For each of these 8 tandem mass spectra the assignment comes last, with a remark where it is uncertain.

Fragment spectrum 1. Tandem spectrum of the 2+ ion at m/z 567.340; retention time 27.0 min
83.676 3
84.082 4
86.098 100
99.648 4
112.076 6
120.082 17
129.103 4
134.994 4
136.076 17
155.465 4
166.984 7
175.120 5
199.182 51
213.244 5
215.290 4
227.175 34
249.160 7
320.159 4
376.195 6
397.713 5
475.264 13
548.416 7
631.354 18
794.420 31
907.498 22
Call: LLIYK[+27.9949]VSNR
Confidence in the match: 0.90
Backbone bonds with an ion: 6 of 8
Source protein: Probable non-functional immunoglobulin kappa variable 2D-24 (IGKV2D-24, A0A075B6R9)
Organism: Homo sapiens
Precursor neutral mass: 1132.665 Da
Residues the ladder does not order: S7-N8
Ions assigned:
83.676 3 n/a
84.082 4 n/a
86.098 100 immonium L/I
99.648 4 n/a
112.076 6 n/a
120.082 17 n/a
129.103 4 n/a
134.994 4 n/a
136.076 17 immonium Y
155.465 4 n/a
166.984 7 n/a
175.120 5 y1
199.182 51 a2
213.244 5 n/a
215.290 4 n/a
227.175 34 b2
249.160 7 n/a
320.159 4 int. YK[+27.9949]
376.195 6 y3
397.713 5 y6(2+)
475.264 13 y4
548.416 7 n/a
631.354 18 y5
794.420 31 y6
907.498 22 y7

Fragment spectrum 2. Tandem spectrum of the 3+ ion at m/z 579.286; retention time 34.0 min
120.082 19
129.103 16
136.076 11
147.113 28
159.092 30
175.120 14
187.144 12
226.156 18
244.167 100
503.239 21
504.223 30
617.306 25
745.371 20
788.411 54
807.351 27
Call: RMN[+0.9840]TLQAIWMMDPK
Confidence in the match: 0.85
Lower-ranked matches: something unlisted, probability 0.15
Backbone bonds with an ion: 6 of 13
Source protein: Heat shock protein 75 kDa, mitochondrial (TRAP1, Q12931)
Organism: Homo sapiens
Precursor neutral mass: 1734.836 Da
Residues the ladder does not order: R1-T4, A7-I8, W9-D12
Ions assigned:
120.082 19 n/a
129.103 16 y1-18
136.076 11 n/a
147.113 28 y1
159.092 30 immonium W
175.120 14 n/a
187.144 12 n/a
226.156 18 y2-18
244.167 100 y2
503.239 21 n/a
504.223 30 b4
617.306 25 b5
745.371 20 b6
788.411 54 n/a
807.351 27 y6

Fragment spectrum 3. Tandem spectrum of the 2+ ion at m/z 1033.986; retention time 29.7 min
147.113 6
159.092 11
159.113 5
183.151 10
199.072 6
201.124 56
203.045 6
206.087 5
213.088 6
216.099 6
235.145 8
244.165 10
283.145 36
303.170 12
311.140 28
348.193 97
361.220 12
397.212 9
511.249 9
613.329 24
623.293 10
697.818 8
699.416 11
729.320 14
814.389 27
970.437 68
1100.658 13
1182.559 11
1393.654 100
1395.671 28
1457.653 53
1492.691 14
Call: SIFYVPDM[+15.9949]KPSM[+31.9898]FDVSR
Confidence in the match: 0.35
Lower-ranked matches: something unlisted, probability 0.65
Precursor neutral mass: 2065.957 Da
Ions assigned:
147.113 6 n/a
159.092 11 n/a
159.113 5 n/a
183.151 10 n/a
199.072 6 n/a
201.124 56 b2
203.045 6 n/a
206.087 5 n/a
213.088 6 int. PD
216.099 6 n/a
235.145 8 n/a
244.165 10 n/a
283.145 36 int. FY-28
303.170 12 n/a
311.140 28 int. FY
348.193 97 b3
361.220 12 y3
397.212 9 n/a
511.249 9 b4
613.329 24 n/a
623.293 10 y10(2+)
697.818 8 n/a
699.416 11 n/a
729.320 14 y12(2+)
814.389 27 n/a
970.437 68 y8
1100.658 13 n/a
1182.559 11 n/a
1393.654 100 y12-64
1395.671 28 n/a
1457.653 53 y12
1492.691 14 n/a

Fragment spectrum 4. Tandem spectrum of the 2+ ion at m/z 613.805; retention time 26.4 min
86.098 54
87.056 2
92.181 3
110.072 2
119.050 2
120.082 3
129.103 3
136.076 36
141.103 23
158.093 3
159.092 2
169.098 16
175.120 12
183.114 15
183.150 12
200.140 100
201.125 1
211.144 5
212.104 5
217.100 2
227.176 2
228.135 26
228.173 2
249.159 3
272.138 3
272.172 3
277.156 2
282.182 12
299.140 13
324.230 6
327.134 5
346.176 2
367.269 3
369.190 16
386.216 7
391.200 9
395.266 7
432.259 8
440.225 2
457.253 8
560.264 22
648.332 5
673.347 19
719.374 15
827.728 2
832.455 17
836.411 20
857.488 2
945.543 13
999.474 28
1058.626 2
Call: NIYYLCAPNR
Confidence in the match: 0.99
Backbone bonds with an ion: 7 of 9
Source protein: Heat shock protein 75 kDa, mitochondrial (TRAP1, Q12931)
Organism: Homo sapiens
Precursor neutral mass: 1225.595 Da
Residues the ladder does not order: N1-I2, P8-N9
Ions assigned:
86.098 54 immonium L/I
87.056 2 a1
92.181 3 n/a
110.072 2 n/a
119.050 2 n/a
120.082 3 n/a
129.103 3 n/a
136.076 36 immonium Y
141.103 23 int. AP-28
158.093 3 y1-17
159.092 2 n/a
169.098 16 int. AP
175.120 12 y1
183.114 15 n/a
183.150 12 n/a
200.140 100 a2
201.125 1 n/a
211.144 5 n/a
212.104 5 int. PN
217.100 2 int. LC
227.176 2 n/a
228.135 26 b2
228.173 2 n/a
249.159 3 int. IY-28
272.138 3 y2-17
272.172 3 n/a
277.156 2 int. IY
282.182 12 n/a
299.140 13 int. YY-28
324.230 6 n/a
327.134 5 int. YY
346.176 2 n/a
367.269 3 n/a
369.190 16 y3-17
386.216 7 y3
391.200 9 b3
395.266 7 n/a
432.259 8 n/a
440.225 2 y4-17
457.253 8 y4
560.264 22 y5
648.332 5 n/a
673.347 19 y6
719.374 15 n/a
827.728 2 n/a
832.455 17 n/a
836.411 20 y7
857.488 2 n/a
945.543 13 n/a
999.474 28 y8
1058.626 2 n/a

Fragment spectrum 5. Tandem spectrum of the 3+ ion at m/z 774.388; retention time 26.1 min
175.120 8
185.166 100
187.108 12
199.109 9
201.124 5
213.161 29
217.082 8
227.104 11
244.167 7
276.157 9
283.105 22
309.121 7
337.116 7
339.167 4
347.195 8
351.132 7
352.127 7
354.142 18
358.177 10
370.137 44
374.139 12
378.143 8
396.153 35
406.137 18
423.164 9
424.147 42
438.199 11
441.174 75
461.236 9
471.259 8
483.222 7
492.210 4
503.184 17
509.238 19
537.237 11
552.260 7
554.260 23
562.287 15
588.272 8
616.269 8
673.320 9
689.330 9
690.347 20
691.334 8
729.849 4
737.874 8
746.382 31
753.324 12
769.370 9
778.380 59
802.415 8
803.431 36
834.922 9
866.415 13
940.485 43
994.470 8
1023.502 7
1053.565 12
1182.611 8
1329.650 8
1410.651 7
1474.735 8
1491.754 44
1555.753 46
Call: LVS[-18.0106]DGQALPEM[+15.9949]EIHLQTNAEK
Confidence in the match: 0.70
Lower-ranked matches: LVSD[-18.0106]GQALPEM[+15.9949]EIHLQTNAEK, probability 0.15; something unlisted, probability 0.15
The peaks do not settle the modification site.
Source protein: Heat shock protein 75 kDa, mitochondrial (TRAP1, Q12931)
Organism: Homo sapiens
Precursor neutral mass: 2320.142 Da
Ions assigned, assuming the first:
175.120 8 n/a
185.166 100 a2
187.108 12 n/a
199.109 9 n/a
201.124 5 n/a
213.161 29 b2
217.082 8 n/a
227.104 11 n/a
244.167 7 n/a
276.157 9 y2
283.105 22 n/a
309.121 7 n/a
337.116 7 n/a
339.167 4 n/a
347.195 8 y3
351.132 7 n/a
352.127 7 n/a
354.142 18 n/a
358.177 10 n/a
370.137 44 int. S[-18.0106]DGQ
374.139 12 int. PEM[+15.9949]
378.143 8 n/a
396.153 35 n/a
406.137 18 n/a
423.164 9 n/a
424.147 42 n/a
438.199 11 n/a
441.174 75 n/a
461.236 9 y4
471.259 8 n/a
483.222 7 n/a
492.210 4 n/a
503.184 17 int. PEM[+15.9949]E
509.238 19 n/a
537.237 11 n/a
552.260 7 n/a
554.260 23 n/a
562.287 15 y5
588.272 8 n/a
616.269 8 int. PEM[+15.9949]EI
673.320 9 y6-17
689.330 9 n/a
690.347 20 y6
691.334 8 n/a
729.849 4 y12(2+)
737.874 8 n/a
746.382 31 y13-64(2+)
753.324 12 int. PEM[+15.9949]EIH
769.370 9 y13-18(2+)
778.380 59 y13(2+)
802.415 8 n/a
803.431 36 y7
834.922 9 y14(2+)
866.415 13 n/a
940.485 43 y8
994.470 8 n/a
1023.502 7 b19(2+)
1053.565 12 y9
1182.611 8 y10
1329.650 8 y11
1410.651 7 n/a
1474.735 8 n/a
1491.754 44 y13-64
1555.753 46 y13

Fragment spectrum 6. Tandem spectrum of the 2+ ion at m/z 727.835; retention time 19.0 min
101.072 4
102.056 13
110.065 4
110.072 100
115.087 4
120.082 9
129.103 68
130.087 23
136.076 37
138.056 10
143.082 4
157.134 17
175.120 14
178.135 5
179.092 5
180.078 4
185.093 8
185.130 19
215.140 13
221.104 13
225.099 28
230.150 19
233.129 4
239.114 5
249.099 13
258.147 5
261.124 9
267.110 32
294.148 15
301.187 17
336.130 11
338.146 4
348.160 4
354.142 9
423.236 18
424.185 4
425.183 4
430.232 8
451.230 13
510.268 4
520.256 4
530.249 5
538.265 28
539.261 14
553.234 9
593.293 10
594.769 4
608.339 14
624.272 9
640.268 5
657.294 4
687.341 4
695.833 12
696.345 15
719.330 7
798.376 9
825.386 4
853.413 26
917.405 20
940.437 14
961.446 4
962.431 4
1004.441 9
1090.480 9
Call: LAEHSPYYEAM[+15.9949]K
Confidence in the match: 0.99
Backbone bonds with an ion: 7 of 11
Source protein: Heat shock protein 75 kDa, mitochondrial (TRAP1, Q12931)
Organism: Homo sapiens
Precursor neutral mass: 1453.655 Da
Residues the ladder does not order: L1-A2, E3-H4, P6-Y7, M11-K12
Ions assigned:
101.072 4 n/a
102.056 13 immonium E
110.065 4 n/a
110.072 100 immonium H
115.087 4 n/a
120.082 9 n/a
129.103 68 y1-18
130.087 23 y1-17
136.076 37 immonium Y
138.056 10 n/a
143.082 4 n/a
157.134 17 a2
175.120 14 n/a
178.135 5 n/a
179.092 5 n/a
180.078 4 n/a
185.093 8 n/a
185.130 19 b2
215.140 13 n/a
221.104 13 n/a
225.099 28 n/a
230.150 19 y2-64
233.129 4 n/a
239.114 5 n/a
249.099 13 n/a
258.147 5 n/a
261.124 9 n/a
267.110 32 n/a
294.148 15 y2
301.187 17 y3-64
336.130 11 int. EHS-18
338.146 4 int. AEH
348.160 4 y3-17
354.142 9 int. EHS
423.236 18 a4
424.185 4 int. PYY
425.183 4 n/a
430.232 8 y4-64
451.230 13 b4
510.268 4 a5
520.256 4 b5-18
530.249 5 n/a
538.265 28 b5
539.261 14 n/a
553.234 9 int. PYYE
593.293 10 y5-64
594.769 4 n/a
608.339 14 n/a
624.272 9 n/a
640.268 5 y5-17
657.294 4 y5
687.341 4 n/a
695.833 12 prec-64(2+)
696.345 15 n/a
719.330 7 prec-17(2+)
798.376 9 b7
825.386 4 n/a
853.413 26 y7-64
917.405 20 y7
940.437 14 y8-64
961.446 4 b8
962.431 4 n/a
1004.441 9 y8
1090.480 9 b9

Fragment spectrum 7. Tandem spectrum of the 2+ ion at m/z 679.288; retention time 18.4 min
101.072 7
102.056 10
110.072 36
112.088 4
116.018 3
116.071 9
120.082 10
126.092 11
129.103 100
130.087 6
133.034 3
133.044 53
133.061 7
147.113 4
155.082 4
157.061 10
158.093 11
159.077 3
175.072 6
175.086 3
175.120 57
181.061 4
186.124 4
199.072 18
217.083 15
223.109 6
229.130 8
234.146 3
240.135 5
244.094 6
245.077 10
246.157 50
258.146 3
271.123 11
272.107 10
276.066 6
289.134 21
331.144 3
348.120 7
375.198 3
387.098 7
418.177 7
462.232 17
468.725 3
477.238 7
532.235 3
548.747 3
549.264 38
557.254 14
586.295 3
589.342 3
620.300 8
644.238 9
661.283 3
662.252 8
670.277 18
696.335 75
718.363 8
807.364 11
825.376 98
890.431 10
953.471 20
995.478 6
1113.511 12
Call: [+42.0106]-SDC[+57.0215]KEFSSEAR
Confidence in the match: 0.85
Lower-ranked matches: something unlisted, probability 0.15
Backbone bonds with an ion: 9 of 10
Source protein: Heat shock protein 75 kDa, mitochondrial (TRAP1, Q12931)
Organism: Homo sapiens
Precursor neutral mass: 1356.561 Da
Residues the ladder does not order: S1-D2
Ions assigned:
101.072 7 n/a
102.056 10 a1
110.072 36 n/a
112.088 4 immonium R-17
116.018 3 n/a
116.071 9 n/a
120.082 10 immonium F
126.092 11 n/a
129.103 100 n/a
130.087 6 n/a
133.034 3 n/a
133.044 53 immonium C(cam)
133.061 7 n/a
147.113 4 n/a
155.082 4 n/a
157.061 10 int. SS-18
158.093 11 y1-17
159.077 3 n/a
175.072 6 int. SS
175.086 3 n/a
175.120 57 y1
181.061 4 n/a
186.124 4 n/a
199.072 18 n/a
217.083 15 a2
223.109 6 n/a
229.130 8 y2-17
234.146 3 n/a
240.135 5 int. KE-18
244.094 6 n/a
245.077 10 b2
246.157 50 y2
258.146 3 int. KE
271.123 11 n/a
272.107 10 n/a
276.066 6 int. DC[+57.0215]
289.134 21 int. C[+57.0215]K
331.144 3 n/a
348.120 7 n/a
375.198 3 y3
387.098 7 b3-18
418.177 7 int. C[+57.0215]KE
462.232 17 y4
468.725 3 y8-17(2+)
477.238 7 y8(2+)
532.235 3 y5-17
548.747 3 y9-17(2+)
549.264 38 y5
557.254 14 y9(2+)
586.295 3 n/a
589.342 3 n/a
620.300 8 n/a
644.238 9 b5-18
661.283 3 n/a
662.252 8 b5
670.277 18 n/a
696.335 75 y6
718.363 8 n/a
807.364 11 y7-18
825.376 98 y7
890.431 10 n/a
953.471 20 y8
995.478 6 n/a
1113.511 12 y9

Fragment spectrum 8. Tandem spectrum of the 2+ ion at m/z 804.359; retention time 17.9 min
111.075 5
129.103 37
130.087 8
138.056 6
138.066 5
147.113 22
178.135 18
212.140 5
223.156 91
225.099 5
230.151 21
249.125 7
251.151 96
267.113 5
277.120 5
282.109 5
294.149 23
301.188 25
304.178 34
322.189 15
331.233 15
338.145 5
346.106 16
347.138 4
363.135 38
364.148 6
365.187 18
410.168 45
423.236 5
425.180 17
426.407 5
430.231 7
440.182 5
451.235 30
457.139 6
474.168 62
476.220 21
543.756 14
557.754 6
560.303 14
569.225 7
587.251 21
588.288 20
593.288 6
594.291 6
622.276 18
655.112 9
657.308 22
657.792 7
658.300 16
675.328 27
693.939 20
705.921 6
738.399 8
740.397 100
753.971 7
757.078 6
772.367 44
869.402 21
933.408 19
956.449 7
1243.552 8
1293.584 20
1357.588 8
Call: HLAEHSP[+15.9949]YYEAM[+15.9949]K
Confidence in the match: 0.70
Lower-ranked matches: something unlisted, probability 0.30
Precursor neutral mass: 1606.703 Da
Ions assigned:
111.075 5 n/a
129.103 37 y1-18
130.087 8 y1-17
138.056 6 n/a
138.066 5 n/a
147.113 22 y1
178.135 18 n/a
212.140 5 n/a
223.156 91 a2
225.099 5 int. HS
230.151 21 y2-64
249.125 7 n/a
251.151 96 b2
267.113 5 int. EH
277.120 5 y2-17
282.109 5 n/a
294.149 23 y2
301.188 25 y3-64
304.178 34 b3-18
322.189 15 b3
331.233 15 n/a
338.145 5 int. AEH
346.106 16 n/a
347.138 4 n/a
363.135 38 n/a
364.148 6 n/a
365.187 18 y3
410.168 45 n/a
423.236 5 a4
425.180 17 int. AEHS
426.407 5 n/a
430.231 7 y4-64
440.182 5 int. P[+15.9949]YY
451.235 30 b4
457.139 6 n/a
474.168 62 n/a
476.220 21 b8(2+)
543.756 14 n/a
557.754 6 b9(2+)
560.303 14 n/a
569.225 7 int. P[+15.9949]YYE
587.251 21 n/a
588.288 20 b5
593.288 6 n/a
594.291 6 n/a
622.276 18 b10(2+)
655.112 9 n/a
657.308 22 b6-18
657.792 7 b11(2+)
658.300 16 n/a
675.328 27 b6
693.939 20 n/a
705.921 6 n/a
738.399 8 n/a
740.397 100 n/a
753.971 7 n/a
757.078 6 n/a
772.367 44 prec-64(2+)
869.402 21 n/a
933.408 19 y7
956.449 7 n/a
1243.552 8 b10
1293.584 20 y11-64
1357.588 8 y11

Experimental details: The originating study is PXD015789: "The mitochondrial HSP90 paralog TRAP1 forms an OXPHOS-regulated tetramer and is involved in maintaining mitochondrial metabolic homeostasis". Organism of origin: Homo sapiens. Cleavage enzyme: trypsin. The instrument was Q Exactive, and the fragmentation method was HCD.